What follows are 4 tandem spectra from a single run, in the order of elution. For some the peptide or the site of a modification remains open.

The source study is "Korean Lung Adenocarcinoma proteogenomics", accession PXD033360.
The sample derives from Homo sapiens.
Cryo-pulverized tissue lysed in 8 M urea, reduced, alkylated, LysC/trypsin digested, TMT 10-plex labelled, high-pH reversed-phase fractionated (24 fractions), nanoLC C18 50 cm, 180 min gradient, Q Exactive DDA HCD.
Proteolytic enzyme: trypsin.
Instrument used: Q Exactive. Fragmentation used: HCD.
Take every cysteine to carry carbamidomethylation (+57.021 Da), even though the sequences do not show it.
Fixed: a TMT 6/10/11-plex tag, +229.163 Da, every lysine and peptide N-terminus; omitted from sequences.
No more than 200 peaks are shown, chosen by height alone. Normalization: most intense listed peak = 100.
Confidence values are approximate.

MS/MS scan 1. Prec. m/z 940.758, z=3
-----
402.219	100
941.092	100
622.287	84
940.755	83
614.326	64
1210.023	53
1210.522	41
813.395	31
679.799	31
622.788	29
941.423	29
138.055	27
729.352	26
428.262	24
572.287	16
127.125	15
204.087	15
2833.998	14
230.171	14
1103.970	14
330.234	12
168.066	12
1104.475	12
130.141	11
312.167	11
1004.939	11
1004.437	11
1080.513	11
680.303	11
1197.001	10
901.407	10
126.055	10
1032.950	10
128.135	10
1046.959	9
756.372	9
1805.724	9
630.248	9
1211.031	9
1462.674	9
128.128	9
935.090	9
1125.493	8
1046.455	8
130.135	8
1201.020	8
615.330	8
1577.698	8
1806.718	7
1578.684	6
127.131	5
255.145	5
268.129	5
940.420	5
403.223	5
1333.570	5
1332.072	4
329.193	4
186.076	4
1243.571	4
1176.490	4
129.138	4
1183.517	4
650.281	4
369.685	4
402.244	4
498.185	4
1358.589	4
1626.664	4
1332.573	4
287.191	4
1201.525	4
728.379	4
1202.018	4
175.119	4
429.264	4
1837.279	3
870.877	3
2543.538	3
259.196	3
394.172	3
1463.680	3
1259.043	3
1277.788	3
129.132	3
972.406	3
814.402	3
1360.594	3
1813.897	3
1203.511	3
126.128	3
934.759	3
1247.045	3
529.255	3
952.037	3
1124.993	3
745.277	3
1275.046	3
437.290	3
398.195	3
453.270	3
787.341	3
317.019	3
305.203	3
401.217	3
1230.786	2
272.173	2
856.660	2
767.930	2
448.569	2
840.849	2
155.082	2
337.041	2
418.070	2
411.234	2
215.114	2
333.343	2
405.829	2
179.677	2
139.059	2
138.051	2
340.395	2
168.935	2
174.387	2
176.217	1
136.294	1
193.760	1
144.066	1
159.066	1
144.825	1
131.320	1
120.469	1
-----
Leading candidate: GDP[Oxidation]GPSGPP[Oxidation]GPP[Oxidation]GDDGERGDDGEVGPR
How sure: favoured, 70%
Could also be: none close
Matched peaks: 175.119 y1, 272.173 y2, 329.193 y3, 428.262 y4, 614.326 y6, 729.352 y7, 901.407 y9, 529.255 y10++, 1243.571 y12, 622.287 y12++, 1358.589 y13, 679.799 y13++, 870.877 y17++, 1004.437 y20++, 1032.950 y21++, 1124.993 y23++, 1210.023 y25++, 287.191 b1, 402.219 b2, 572.287 b4, 756.372 b6, 813.395 b7, 1080.513 b10, 1462.674 b14, 1577.698 b15, 1046.455 b20++, 1103.970 b21++, 1197.001 b23++, 1275.046 b25++, 255.145 y2-NH3, 312.167 y3-NH3, 411.234 y4-NH3, 1626.664 y16-NH3, 1201.020 y25-H2O++, 259.196 a1, 728.379 a6, 934.759 precursor-H2O+++, 940.755 precursor+++, 155.082 int GP, 268.129 int P[Oxidation]GP, 498.185 int PP[Oxidation]GDD, 230.171 intact tag, 126.128 reporter ion, 127.125 reporter ion, 127.131 reporter ion, 128.128 reporter ion, 128.135 reporter ion, 129.132 reporter ion, 129.138 reporter ion, 130.135 reporter ion, 130.141 reporter ion, 403.223 b2 13C, 429.264 y4 13C, 615.330 y6 13C, 622.788 y12++ 13C, 680.303 y13++ 13C, 814.402 b7 13C, 935.090 precursor-H2O+++ 13C, 941.092 precursor+++ 13C, 941.423 precursor+++ 13C2, 1004.939 y20++ 13C, 1046.959 b20++ 13C, 1104.475 b21++ 13C, 1201.525 y25-H2O++ 13C, 1202.018 y25-H2O++ 13C2, 1210.522 y25++ 13C, 1211.031 y25++ 13C2, 1463.680 b14 13C

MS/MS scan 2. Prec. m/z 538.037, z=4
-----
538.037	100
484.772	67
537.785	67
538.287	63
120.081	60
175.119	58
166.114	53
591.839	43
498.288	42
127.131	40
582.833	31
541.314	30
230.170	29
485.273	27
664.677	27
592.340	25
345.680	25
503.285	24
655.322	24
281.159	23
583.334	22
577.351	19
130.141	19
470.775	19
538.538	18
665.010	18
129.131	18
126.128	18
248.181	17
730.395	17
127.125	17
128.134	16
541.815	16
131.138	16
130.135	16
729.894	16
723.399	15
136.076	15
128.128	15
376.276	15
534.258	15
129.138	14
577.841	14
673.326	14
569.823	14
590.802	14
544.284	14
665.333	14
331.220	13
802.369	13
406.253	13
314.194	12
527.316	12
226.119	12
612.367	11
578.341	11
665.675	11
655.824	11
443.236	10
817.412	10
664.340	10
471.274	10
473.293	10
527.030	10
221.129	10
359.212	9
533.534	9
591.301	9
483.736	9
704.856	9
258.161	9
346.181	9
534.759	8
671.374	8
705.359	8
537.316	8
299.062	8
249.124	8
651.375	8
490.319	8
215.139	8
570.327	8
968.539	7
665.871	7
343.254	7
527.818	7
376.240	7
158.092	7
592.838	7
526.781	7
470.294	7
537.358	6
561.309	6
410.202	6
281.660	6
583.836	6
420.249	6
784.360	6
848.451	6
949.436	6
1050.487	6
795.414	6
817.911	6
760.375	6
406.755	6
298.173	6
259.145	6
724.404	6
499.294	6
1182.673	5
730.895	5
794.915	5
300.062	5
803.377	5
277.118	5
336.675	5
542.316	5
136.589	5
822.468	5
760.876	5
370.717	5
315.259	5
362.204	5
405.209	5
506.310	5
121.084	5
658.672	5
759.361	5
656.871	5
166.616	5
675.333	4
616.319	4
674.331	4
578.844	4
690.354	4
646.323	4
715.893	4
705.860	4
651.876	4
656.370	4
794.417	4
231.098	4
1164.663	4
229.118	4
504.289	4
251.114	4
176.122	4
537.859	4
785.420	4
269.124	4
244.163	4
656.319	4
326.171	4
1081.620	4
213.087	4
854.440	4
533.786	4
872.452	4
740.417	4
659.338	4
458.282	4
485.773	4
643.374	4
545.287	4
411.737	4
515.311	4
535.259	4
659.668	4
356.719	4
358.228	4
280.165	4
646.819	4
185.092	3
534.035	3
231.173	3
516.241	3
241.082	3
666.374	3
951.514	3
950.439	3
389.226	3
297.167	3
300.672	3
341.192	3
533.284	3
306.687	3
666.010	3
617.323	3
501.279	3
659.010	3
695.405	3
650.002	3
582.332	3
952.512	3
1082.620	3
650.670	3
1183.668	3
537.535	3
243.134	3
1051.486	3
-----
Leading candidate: ERPQVELTFEETERR picked at isotope +1
How sure: secure, 99%
Could also be: none close
Explained intensity: 74%; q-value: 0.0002; Source protein: Large ribosomal subunit protein mL40 (MRPL40, Q9NQ50)
Matched peaks: 175.119 y1, 331.220 y2, 166.114 y2++, 561.309 y4, 281.159 y4++, 690.354 y5, 345.680 y5++, 410.202 y6++, 483.736 y7++, 534.258 y8++, 590.802 y9++, 655.322 y10++, 704.856 y11++, 817.412 y13++, 359.212 b1, 515.311 b2, 258.161 b2++, 612.367 b3, 306.687 b3++, 370.717 b4++, 420.249 b5++, 968.539 b6, 484.772 b6++, 1081.620 b7, 541.314 b7++, 1182.673 b8, 591.839 b8++, 729.894 b10++, 794.417 b11++, 658.672 b14+++, 158.092 y1-NH3, 314.194 y2-NH3, 443.236 y3-NH3, 544.284 y4-NH3, 673.326 y5-NH3, 336.675 y5-H2O++, 802.369 y6-NH3, 949.436 y7-NH3, 1050.487 y8-NH3, 646.323 y10-H2O++, 760.375 y12-NH3++, 498.288 b2-NH3, 298.173 b3-NH3++, 723.399 b4-NH3, 362.204 b4-NH3++, 822.468 b5-NH3, 411.737 b5-NH3++, 951.514 b6-NH3, 1164.663 b8-H2O, 582.833 b8-H2O++, 656.370 b9-H2O++, 533.284 precursor-H2O++++, 533.534 precursor-NH3++++, 537.785 precursor++++, 213.087 int ET-H2O, 215.139 int LT, 221.129 int TF-CO, 226.119 int PQ, 229.118 int VE, 231.098 int ET, 243.134 int EL, 249.124 int TF, 277.118 int FE, 516.241 int ETER, 120.081 imm F, 230.170 intact tag, 126.128 reporter ion, 127.125 reporter ion, 127.131 reporter ion, 128.128 reporter ion, 128.134 reporter ion, 129.131 reporter ion, 129.138 reporter ion, 130.135 reporter ion, 130.141 reporter ion, 131.138 reporter ion, 121.084 imm F 13C, 166.616 y2++ 13C, 176.122 y1 13C, 231.173 intact tag 13C, 281.660 y4++ 13C, 346.181 y5++ 13C, 485.273 b6++ 13C, 485.773 b6++ 13C2, 499.294 b2-NH3 13C, 533.786 precursor-NH3++++ 13C, 534.035 precursor-NH3++++ 13C2, 534.759 y8++ 13C, 535.259 y8++ 13C2, 538.037 precursor++++ 13C, 538.287 precursor++++ 13C2, 538.538 precursor++++ 13C3, 541.815 b7++ 13C, 542.316 b7++ 13C2, 545.287 y4-NH3 13C, 583.334 b8-H2O++ 13C, 583.836 b8-H2O++ 13C2, 591.301 y9++ 13C, 592.340 b8++ 13C, 592.838 b8++ 13C2, 646.819 y10-H2O++ 13C, 655.824 y10++ 13C, 656.871 b9-H2O++ 13C, 659.010 b14+++ 13C, 659.338 b14+++ 13C2, 659.668 b14+++ 13C3, 674.331 y5-NH3 13C, 705.359 y11++ 13C, 705.860 y11++ 13C2, 724.404 b4-NH3 13C, 730.395 b10++ 13C, 730.895 b10++ 13C2, 760.876 y12-NH3++ 13C, 794.915 b11++ 13C, 795.414 b11++ 13C2, 803.377 y6-NH3 13C, 817.911 y13++ 13C, 950.439 y7-NH3 13C, 952.512 b6-NH3 13C, 1051.486 y8-NH3 13C, 1082.620 b7 13C, 1183.668 b8 13C

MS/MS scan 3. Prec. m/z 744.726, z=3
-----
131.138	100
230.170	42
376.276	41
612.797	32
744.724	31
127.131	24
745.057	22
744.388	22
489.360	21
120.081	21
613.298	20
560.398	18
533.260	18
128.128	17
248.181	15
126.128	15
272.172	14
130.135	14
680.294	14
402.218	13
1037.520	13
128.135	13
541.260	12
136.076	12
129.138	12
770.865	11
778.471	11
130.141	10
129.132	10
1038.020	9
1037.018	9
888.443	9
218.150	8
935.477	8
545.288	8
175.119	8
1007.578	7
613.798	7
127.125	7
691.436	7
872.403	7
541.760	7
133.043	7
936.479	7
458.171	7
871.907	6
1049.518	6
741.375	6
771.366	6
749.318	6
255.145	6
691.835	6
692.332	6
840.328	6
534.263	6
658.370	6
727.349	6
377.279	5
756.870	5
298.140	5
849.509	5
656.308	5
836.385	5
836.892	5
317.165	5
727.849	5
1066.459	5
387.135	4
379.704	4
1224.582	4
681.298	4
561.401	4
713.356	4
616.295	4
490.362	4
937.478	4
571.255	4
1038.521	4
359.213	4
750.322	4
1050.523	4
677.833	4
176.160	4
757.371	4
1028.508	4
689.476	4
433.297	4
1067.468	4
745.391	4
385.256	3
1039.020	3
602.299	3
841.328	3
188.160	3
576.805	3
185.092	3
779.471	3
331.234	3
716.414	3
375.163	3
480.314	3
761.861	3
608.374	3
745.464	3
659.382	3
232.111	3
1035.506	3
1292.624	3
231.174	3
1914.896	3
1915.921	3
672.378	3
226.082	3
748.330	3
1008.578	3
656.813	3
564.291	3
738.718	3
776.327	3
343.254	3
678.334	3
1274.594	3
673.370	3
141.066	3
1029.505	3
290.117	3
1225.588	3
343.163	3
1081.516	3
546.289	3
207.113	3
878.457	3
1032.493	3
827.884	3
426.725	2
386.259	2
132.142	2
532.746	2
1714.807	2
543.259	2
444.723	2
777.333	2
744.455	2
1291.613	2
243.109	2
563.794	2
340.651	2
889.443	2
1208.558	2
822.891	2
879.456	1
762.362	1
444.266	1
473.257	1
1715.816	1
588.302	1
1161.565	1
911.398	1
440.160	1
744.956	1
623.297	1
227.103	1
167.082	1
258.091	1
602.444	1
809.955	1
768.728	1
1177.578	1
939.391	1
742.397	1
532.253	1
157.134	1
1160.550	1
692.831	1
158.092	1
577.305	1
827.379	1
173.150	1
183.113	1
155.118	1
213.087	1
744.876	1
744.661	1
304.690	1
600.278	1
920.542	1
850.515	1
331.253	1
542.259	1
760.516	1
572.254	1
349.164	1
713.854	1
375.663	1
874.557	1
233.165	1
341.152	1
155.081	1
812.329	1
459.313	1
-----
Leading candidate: ENERFFGDSAASMAIK picked at isotope +1
How sure: secure, 99%
Could also be: none close
Explained intensity: 58%; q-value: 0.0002; Source protein: Hypoxia up-regulated protein 1 (HYOU1, Q9Y4L1)
Matched peaks: 376.276 y1, 489.360 y2, 560.398 y3, 691.436 y4, 778.471 y5, 849.509 y6, 920.542 y7, 1007.578 y8, 359.213 b1, 473.257 b2, 602.299 b3, 379.704 b4++, 1224.582 b8, 612.797 b8++, 656.308 b9++, 691.835 b10++, 727.349 b11++, 770.865 b12++, 836.385 b13++, 871.907 b14++, 741.375 b4-NH3, 888.443 b5-NH3, 444.723 b5-NH3++, 1035.506 b6-NH3, 761.861 b12-H2O++, 827.379 b13-H2O++, 738.718 precursor-NH3+++, 744.388 precursor+++, 290.117 int ASM, 120.081 imm F, 230.170 intact tag, 126.128 reporter ion, 127.125 reporter ion, 127.131 reporter ion, 128.128 reporter ion, 128.135 reporter ion, 129.132 reporter ion, 129.138 reporter ion, 130.135 reporter ion, 130.141 reporter ion, 131.138 reporter ion, 132.142 reporter ion 13C, 231.174 intact tag 13C, 377.279 y1 13C, 490.362 y2 13C, 561.401 y3 13C, 613.298 b8++ 13C, 613.798 b8++ 13C2, 656.813 b9++ 13C, 692.332 b10++ 13C, 692.831 b10++ 13C2, 727.849 b11++ 13C, 744.724 precursor+++ 13C, 745.057 precursor+++ 13C2, 745.391 precursor+++ 13C3, 762.362 b12-H2O++ 13C, 771.366 b12++ 13C, 779.471 y5 13C, 827.884 b13-H2O++ 13C, 836.892 b13++ 13C, 850.515 y6 13C, 872.403 b14++ 13C, 889.443 b5-NH3 13C, 1008.578 y8 13C, 1225.588 b8 13C

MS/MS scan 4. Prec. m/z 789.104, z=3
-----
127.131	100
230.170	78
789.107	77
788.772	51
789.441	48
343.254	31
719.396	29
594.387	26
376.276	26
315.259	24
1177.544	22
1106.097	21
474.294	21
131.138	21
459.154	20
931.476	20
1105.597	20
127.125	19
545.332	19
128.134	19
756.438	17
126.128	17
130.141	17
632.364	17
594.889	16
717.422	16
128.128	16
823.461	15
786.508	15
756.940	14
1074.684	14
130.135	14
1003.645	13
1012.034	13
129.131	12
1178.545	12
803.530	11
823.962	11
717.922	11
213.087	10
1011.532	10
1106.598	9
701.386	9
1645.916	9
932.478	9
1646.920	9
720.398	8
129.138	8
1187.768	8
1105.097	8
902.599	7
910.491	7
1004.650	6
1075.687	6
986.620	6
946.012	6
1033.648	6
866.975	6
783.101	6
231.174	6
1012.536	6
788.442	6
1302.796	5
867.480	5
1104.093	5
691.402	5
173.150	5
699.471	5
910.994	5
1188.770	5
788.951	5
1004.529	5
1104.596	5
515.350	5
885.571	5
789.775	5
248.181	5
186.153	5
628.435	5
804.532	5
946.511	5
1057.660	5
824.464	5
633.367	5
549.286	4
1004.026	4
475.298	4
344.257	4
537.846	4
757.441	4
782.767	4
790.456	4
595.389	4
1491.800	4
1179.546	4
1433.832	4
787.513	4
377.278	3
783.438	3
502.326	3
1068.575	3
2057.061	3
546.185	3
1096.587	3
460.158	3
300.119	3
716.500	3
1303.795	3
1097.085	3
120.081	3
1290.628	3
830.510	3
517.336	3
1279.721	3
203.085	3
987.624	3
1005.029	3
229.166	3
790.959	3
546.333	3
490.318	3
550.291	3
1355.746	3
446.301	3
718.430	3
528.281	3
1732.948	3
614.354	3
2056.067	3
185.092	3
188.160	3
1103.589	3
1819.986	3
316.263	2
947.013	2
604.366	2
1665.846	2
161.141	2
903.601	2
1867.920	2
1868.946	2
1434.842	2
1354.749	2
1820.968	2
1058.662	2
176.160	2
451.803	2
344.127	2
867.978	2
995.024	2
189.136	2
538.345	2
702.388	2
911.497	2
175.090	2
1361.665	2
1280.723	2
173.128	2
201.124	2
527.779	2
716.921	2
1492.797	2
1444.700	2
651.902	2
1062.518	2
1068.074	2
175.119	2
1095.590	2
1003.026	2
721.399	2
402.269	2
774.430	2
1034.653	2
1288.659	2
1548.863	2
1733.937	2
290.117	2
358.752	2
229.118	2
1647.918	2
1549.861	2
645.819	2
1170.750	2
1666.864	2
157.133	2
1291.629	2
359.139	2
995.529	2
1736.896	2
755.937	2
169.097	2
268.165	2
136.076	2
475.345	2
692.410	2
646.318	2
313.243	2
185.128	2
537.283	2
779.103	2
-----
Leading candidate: IMASSPDMDLATVSALRK picked at isotope +1
How sure: secure, 99%
Could also be: none close
Explained intensity: 83%; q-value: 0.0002; Source protein: Pyrroline-5-carboxylate reductase 1, mitochondrial (PYCR1, P32322)
Matched peaks: 376.276 y1, 716.500 y4, 358.752 y4++, 803.530 y5, 402.269 y5++, 902.599 y6, 451.803 y6++, 1003.645 y7, 502.326 y7++, 1074.684 y8, 537.846 y8++, 1187.768 y9, 594.387 y9++, 1302.796 y10, 651.902 y10++, 1433.832 y11, 717.422 y11++, 1548.863 y12, 1645.916 y13, 823.461 y13++, 1732.948 y14, 866.975 y14++, 1819.986 y15, 910.491 y15++, 946.012 y16++, 1011.532 y17++, 343.254 b1, 474.294 b2, 545.332 b3, 632.364 b4, 719.396 b5, 931.476 b7, 1062.518 b8, 1177.544 b9, 1290.628 b10, 1361.665 b11, 995.024 b17++, 515.350 y2-NH3, 628.435 y3-NH3, 699.471 y4-NH3, 786.508 y5-NH3, 885.571 y6-NH3, 986.620 y7-NH3, 1057.660 y8-NH3, 1170.750 y9-NH3, 1003.026 y17-NH3++, 614.354 b4-H2O, 701.386 b5-H2O, 1444.700 b12-H2O, 315.259 a1, 446.301 a2, 517.336 a3, 604.366 a4, 691.402 a5, 782.767 precursor-H2O+++, 788.772 precursor+++, 157.133 int LA-CO, 173.128 int TV-CO, 175.090 int MA-CO, 185.092 int SP, 185.128 int LA, 201.124 int TV, 203.085 int MA, 213.087 int PD, 229.118 int DL, 290.117 int MAS, 300.119 int SPD, 344.127 int PDM, 459.154 int PDMD, 230.170 intact tag, 126.128 reporter ion, 127.125 reporter ion, 127.131 reporter ion, 128.128 reporter ion, 128.134 reporter ion, 129.131 reporter ion, 129.138 reporter ion, 130.135 reporter ion, 130.141 reporter ion, 131.138 reporter ion, 231.174 intact tag 13C, 316.263 a1 13C, 344.257 b1 13C, 377.278 y1 13C, 460.158 int PDMD 13C, 475.298 b2 13C, 538.345 y8++ 13C, 546.333 b3 13C, 594.889 y9++ 13C, 595.389 y9++ 13C2, 633.367 b4 13C, 692.410 a5 13C, 702.388 b5-H2O 13C, 717.922 y11++ 13C, 718.430 y11++ 13C2, 720.398 b5 13C, 721.399 b5 13C2, 783.101 precursor-H2O+++ 13C, 783.438 precursor-H2O+++ 13C2, 787.513 y5-NH3 13C, 789.107 precursor+++ 13C, 789.441 precursor+++ 13C2, 789.775 precursor+++ 13C3, 804.532 y5 13C, 823.962 y13++ 13C, 824.464 y13++ 13C2, 867.480 y14++ 13C, 867.978 y14++ 13C2, 903.601 y6 13C, 910.994 y15++ 13C, 911.497 y15++ 13C2, 932.478 b7 13C, 946.511 y16++ 13C, 947.013 y16++ 13C2, 987.624 y7-NH3 13C, 995.529 b17++ 13C, 1004.650 y7 13C, 1012.034 y17++ 13C, 1012.536 y17++ 13C2, 1058.662 y8-NH3 13C, 1075.687 y8 13C, 1178.545 b9 13C, 1179.546 b9 13C2, 1188.770 y9 13C, 1291.629 b10 13C, 1303.795 y10 13C, 1434.842 y11 13C, 1549.861 y12 13C, 1646.920 y13 13C, 1647.918 y13 13C2, 1733.937 y14 13C